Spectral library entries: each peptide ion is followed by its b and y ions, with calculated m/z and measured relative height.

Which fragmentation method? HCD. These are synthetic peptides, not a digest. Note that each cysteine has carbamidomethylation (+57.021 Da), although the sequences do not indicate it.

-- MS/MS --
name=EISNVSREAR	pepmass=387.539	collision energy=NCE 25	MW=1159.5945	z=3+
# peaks
<mz>175.119</mz><i>36</i> y1; <mz>246.156</mz><i>8</i> y2; <mz>309.670</mz><i>19</i> y5^2; <mz>359.204</mz><i>20</i> y6^2; <mz>416.225</mz><i>28</i> y7^2; <mz>459.741</mz><i>100</i> y8^2
<mz>493.749</mz><i>7</i> b9^2; <mz>516.283</mz><i>6</i> y9^2

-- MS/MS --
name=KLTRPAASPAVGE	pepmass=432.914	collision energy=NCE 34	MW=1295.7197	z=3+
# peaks
<mz>148.060</mz><i>79</i> y1; <mz>205.082</mz><i>100</i> y2; <mz>242.186</mz><i>2</i> b2; <mz>298.698</mz><i>1</i> b5^2; <mz>304.150</mz><i>4</i> y3; <mz>334.216</mz><i>1</i> b6^2
<mz>343.234</mz><i>1</i> b3; <mz>369.735</mz><i>2</i> b7^2; <mz>413.251</mz><i>24</i> b8^2; <mz>461.777</mz><i>28</i> b9^2; <mz>497.296</mz><i>46</i> b10^2; <mz>499.335</mz><i>2</i> b4
<mz>546.830</mz><i>3</i> b11^2; <mz>575.341</mz><i>1</i> b12^2; <mz>596.388</mz><i>1</i> b5; <mz>667.425</mz><i>2</i> b6; <mz>738.462</mz><i>3</i> b7; <mz>825.494</mz><i>13</i> b8
<mz>922.547</mz><i>1</i> b9; <mz>993.584</mz><i>18</i> b10

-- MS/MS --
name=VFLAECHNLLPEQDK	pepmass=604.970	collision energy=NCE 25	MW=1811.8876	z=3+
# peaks
<mz>147.113</mz><i>3</i> y1; <mz>247.144</mz><i>26</i> b2; <mz>262.140</mz><i>1</i> y2; <mz>308.650</mz><i>3</i> y5^2; <mz>360.228</mz><i>5</i> b3; <mz>365.193</mz><i>1</i> y6^2
<mz>390.198</mz><i>1</i> y3; <mz>431.265</mz><i>1</i> b4; <mz>486.224</mz><i>2</i> b8^2; <mz>519.241</mz><i>1</i> y4; <mz>542.766</mz><i>5</i> b9^2; <mz>547.285</mz><i>2</i> y9^2
<mz>560.308</mz><i>1</i> b5; <mz>599.308</mz><i>2</i> b10^2; <mz>616.294</mz><i>33</i> y5; <mz>627.301</mz><i>7</i> y10^2; <mz>691.822</mz><i>8</i> y11^2; <mz>727.341</mz><i>39</i> y12^2
<mz>729.378</mz><i>4</i> y6; <mz>783.883</mz><i>100</i> y13^2; <mz>842.462</mz><i>1</i> y7; <mz>857.397</mz><i>26</i> b7; <mz>857.417</mz><i>26</i> y14^2; <mz>956.505</mz><i>2</i> y8
<mz>971.440</mz><i>1</i> b8; <mz>1084.524</mz><i>4</i> b9; <mz>1093.564</mz><i>1</i> y9; <mz>1197.609</mz><i>1</i> b10; <mz>1253.594</mz><i>1</i> y10; <mz>1382.637</mz><i>1</i> y11

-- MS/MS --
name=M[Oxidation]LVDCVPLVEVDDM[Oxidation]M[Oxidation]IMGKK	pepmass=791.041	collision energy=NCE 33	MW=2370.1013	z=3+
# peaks
<mz>147.113</mz><i>35</i> y1; <mz>261.127</mz><i>80</i> b2; <mz>360.195</mz><i>100</i> b3; <mz>475.222</mz><i>19</i> b4; <mz>635.253</mz><i>8</i> b5; <mz>714.333</mz><i>9</i> y12^2
<mz>734.321</mz><i>44</i> b6; <mz>819.401</mz><i>85</i> y14^2; <mz>868.935</mz><i>9</i> y15^2; <mz>944.458</mz><i>20</i> b8; <mz>985.452</mz><i>19</i> y8; <mz>1006.464</mz><i>10</i> y17^2
<mz>1100.479</mz><i>40</i> y9; <mz>1199.547</mz><i>20</i> y10; <mz>1328.589</mz><i>30</i> y11; <mz>1427.658</mz><i>21</i> y12; <mz>1637.795</mz><i>10</i> y14

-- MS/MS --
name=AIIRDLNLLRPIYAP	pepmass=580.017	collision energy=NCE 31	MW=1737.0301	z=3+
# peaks
<mz>116.071</mz><i>84</i> y1; <mz>185.128</mz><i>5</i> b2; <mz>187.108</mz><i>18</i> y2; <mz>569.341</mz><i>2</i> b5; <mz>589.872</mz><i>13</i> b10^2; <mz>694.940</mz><i>36</i> b12^2
<mz>716.409</mz><i>3</i> y6; <mz>776.472</mz><i>77</i> b13^2; <mz>777.462</mz><i>21</i> y13^2; <mz>796.468</mz><i>7</i> b7; <mz>811.991</mz><i>100</i> b14^2; <mz>829.493</mz><i>3</i> y7
<mz>909.552</mz><i>3</i> b8

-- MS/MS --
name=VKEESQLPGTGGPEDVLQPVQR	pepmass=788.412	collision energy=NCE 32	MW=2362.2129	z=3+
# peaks
<mz>175.119</mz><i>10</i> y1; <mz>228.171</mz><i>3</i> b2; <mz>250.153</mz><i>7</i> y4^2; <mz>303.178</mz><i>7</i> y2; <mz>357.213</mz><i>2</i> b3; <mz>370.724</mz><i>1</i> y6^2
<mz>402.246</mz><i>3</i> y3; <mz>486.256</mz><i>3</i> b4; <mz>499.299</mz><i>100</i> y4; <mz>590.820</mz><i>9</i> y10^2; <mz>592.301</mz><i>2</i> b12^2; <mz>619.330</mz><i>1</i> y11^2
<mz>627.357</mz><i>41</i> y5; <mz>701.346</mz><i>7</i> b6; <mz>705.349</mz><i>1</i> b14^2; <mz>740.441</mz><i>59</i> y6; <mz>762.862</mz><i>5</i> b15^2; <mz>775.402</mz><i>40</i> y15^2
<mz>812.397</mz><i>2</i> b16^2; <mz>814.430</mz><i>35</i> b7; <mz>831.944</mz><i>4</i> y16^2; <mz>839.510</mz><i>16</i> y7; <mz>868.939</mz><i>1</i> b17^2; <mz>911.483</mz><i>1</i> b8
<mz>954.537</mz><i>19</i> y8; <mz>968.505</mz><i>2</i> b9; <mz>1069.552</mz><i>4</i> b10; <mz>1083.579</mz><i>5</i> y9; <mz>1126.574</mz><i>3</i> b11; <mz>1180.632</mz><i>10</i> y10
<mz>1183.595</mz><i>7</i> b12; <mz>1237.654</mz><i>5</i> y11; <mz>1294.675</mz><i>5</i> y12; <mz>1395.723</mz><i>1</i> y13; <mz>1409.691</mz><i>1</i> b14; <mz>1452.744</mz><i>2</i> y14
<mz>1524.718</mz><i>2</i> b15; <mz>1549.797</mz><i>2</i> y15; <mz>1623.786</mz><i>1</i> b16; <mz>1736.870</mz><i>1</i> b17

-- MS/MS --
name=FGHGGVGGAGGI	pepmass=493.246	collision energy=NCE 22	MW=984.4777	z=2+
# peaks
<mz>132.102</mz><i>81</i> y1; <mz>189.123</mz><i>89</i> y2; <mz>205.097</mz><i>1</i> b2; <mz>246.145</mz><i>69</i> y3; <mz>317.182</mz><i>13</i> y4; <mz>335.159</mz><i>1</i> b8^2
<mz>342.156</mz><i>7</i> b3; <mz>370.677</mz><i>12</i> b9^2; <mz>374.203</mz><i>11</i> y5; <mz>391.201</mz><i>1</i> y10^2; <mz>399.188</mz><i>44</i> b10^2; <mz>427.699</mz><i>81</i> b11^2
<mz>431.225</mz><i>25</i> y6; <mz>456.199</mz><i>5</i> b5; <mz>530.293</mz><i>3</i> y7; <mz>555.267</mz><i>33</i> b6; <mz>587.315</mz><i>2</i> y8; <mz>612.289</mz><i>16</i> b7
<mz>644.336</mz><i>3</i> y9; <mz>669.310</mz><i>20</i> b8; <mz>740.347</mz><i>83</i> b9; <mz>781.395</mz><i>1</i> y10; <mz>797.369</mz><i>71</i> b10; <mz>838.417</mz><i>2</i> y11
<mz>854.390</mz><i>100</i> b11

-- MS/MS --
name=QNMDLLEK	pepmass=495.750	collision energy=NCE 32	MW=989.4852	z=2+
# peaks
<mz>147.113</mz><i>100</i> y1; <mz>243.109</mz><i>14</i> b2; <mz>276.155</mz><i>89</i> y2; <mz>374.149</mz><i>3</i> b3; <mz>374.699</mz><i>5</i> y6^2; <mz>389.239</mz><i>73</i> y3
<mz>431.721</mz><i>1</i> y7^2; <mz>489.176</mz><i>4</i> b4; <mz>502.324</mz><i>83</i> y4; <mz>617.350</mz><i>99</i> y5; <mz>715.344</mz><i>2</i> b6; <mz>748.391</mz><i>75</i> y6
<mz>844.387</mz><i>4</i> b7; <mz>862.434</mz><i>29</i> y7

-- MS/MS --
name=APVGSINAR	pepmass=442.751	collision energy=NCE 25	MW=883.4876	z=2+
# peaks
<mz>169.097</mz><i>32</i> b2; <mz>175.119</mz><i>1</i> y1; <mz>246.156</mz><i>1</i> y2; <mz>268.166</mz><i>10</i> b3; <mz>280.661</mz><i>1</i> y5^2; <mz>325.187</mz><i>4</i> b4
<mz>358.706</mz><i>4</i> y7^2; <mz>360.199</mz><i>4</i> y3; <mz>407.233</mz><i>100</i> y8^2; <mz>412.219</mz><i>2</i> b5; <mz>473.283</mz><i>5</i> y4; <mz>525.303</mz><i>1</i> b6
<mz>560.315</mz><i>10</i> y5; <mz>617.337</mz><i>83</i> y6; <mz>639.346</mz><i>1</i> b7; <mz>716.405</mz><i>51</i> y7; <mz>813.458</mz><i>5</i> y8

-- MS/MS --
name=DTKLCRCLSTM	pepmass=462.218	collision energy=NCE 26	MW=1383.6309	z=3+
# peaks
<mz>150.058</mz><i>100</i> y1; <mz>173.092</mz><i>1</i> b3^2; <mz>217.082</mz><i>11</i> b2; <mz>251.106</mz><i>25</i> y2; <mz>467.715</mz><i>8</i> b7^2; <mz>524.257</mz><i>26</i> b8^2
<mz>567.773</mz><i>29</i> b9^2; <mz>584.785</mz><i>2</i> y9^2; <mz>618.292</mz><i>39</i> b5; <mz>618.297</mz><i>39</i> b10^2

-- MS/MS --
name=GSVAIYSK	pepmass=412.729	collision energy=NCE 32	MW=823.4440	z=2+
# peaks
<mz>145.061</mz><i>15</i> b2; <mz>147.113</mz><i>19</i> y1; <mz>234.145</mz><i>67</i> y2; <mz>244.129</mz><i>10</i> b3; <mz>255.650</mz><i>1</i> y4^2; <mz>315.166</mz><i>7</i> b4
<mz>340.703</mz><i>1</i> y6^2; <mz>397.208</mz><i>75</i> y3; <mz>510.292</mz><i>39</i> y4; <mz>581.329</mz><i>100</i> y5; <mz>591.314</mz><i>1</i> b6; <mz>680.398</mz><i>18</i> y6